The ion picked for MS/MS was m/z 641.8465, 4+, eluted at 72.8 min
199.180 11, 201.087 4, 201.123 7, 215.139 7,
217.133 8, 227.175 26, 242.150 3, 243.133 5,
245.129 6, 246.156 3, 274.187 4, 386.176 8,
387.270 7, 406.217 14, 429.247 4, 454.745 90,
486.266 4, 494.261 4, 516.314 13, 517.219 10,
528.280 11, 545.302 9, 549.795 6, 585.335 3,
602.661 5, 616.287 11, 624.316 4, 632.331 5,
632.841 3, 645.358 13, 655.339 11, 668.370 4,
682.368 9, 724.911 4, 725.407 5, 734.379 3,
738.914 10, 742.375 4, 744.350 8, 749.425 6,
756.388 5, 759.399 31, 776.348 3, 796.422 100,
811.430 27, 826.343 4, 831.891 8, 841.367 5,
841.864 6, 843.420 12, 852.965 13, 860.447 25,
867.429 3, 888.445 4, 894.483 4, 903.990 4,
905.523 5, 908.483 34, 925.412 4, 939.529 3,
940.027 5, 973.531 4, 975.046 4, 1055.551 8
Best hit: RNDMVAGVVRPPALDITNEELVR (0.99)
Theoretical neutral mass: 2563.3541 Da
Precursor mass error: +1.1 ppm
Explained intensity: 47%
Backbone bonds with an ion: 16 of 22
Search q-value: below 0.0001
Protein's organism: Paracoccus denitrificans
Order not fixed by the main ion series: R1-D3, V9-R10, P11-A13, V22-R23
Annotation: b_15++ (796.422); y_6+ (759.399); y_7+ (860.447); y_5+ (645.358); y_4+ (516.314); b_16++ (852.965); b_8+ (843.420); b_5+ (616.287); b_14++ (738.914); b_4+ (517.219); b_13++ (682.368); b_7+ (744.350); b_3+ (386.176); y_3+ (387.270); int. IT (215.139); b_10++ (549.795); y_17++ iso1 (940.027); int. EL (243.133); b_17+++ (602.661); y_18++ (975.046); y_6-NH3+ (742.375); b_17-H2O++ (894.483); int. PPALD (494.261); y_2+ (274.187); y_8+ (973.531); y_17++ (939.529)
Probable co-eluting peptide: ILFPPEVPVDR, 2+, precursor 641.36. Ions: b_2+ (227.175); y_4+ (486.266); y_5+ (585.335); y_7+ (811.430); y_8+ (908.483); y_9+ (1055.551)

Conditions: Sample organism: Paracoccus denitrificans SD1. Sample details: material: cells. Protease for the digest: trypsin. MS instrument: Orbitrap Exploris 480 | fragmentation: HCD.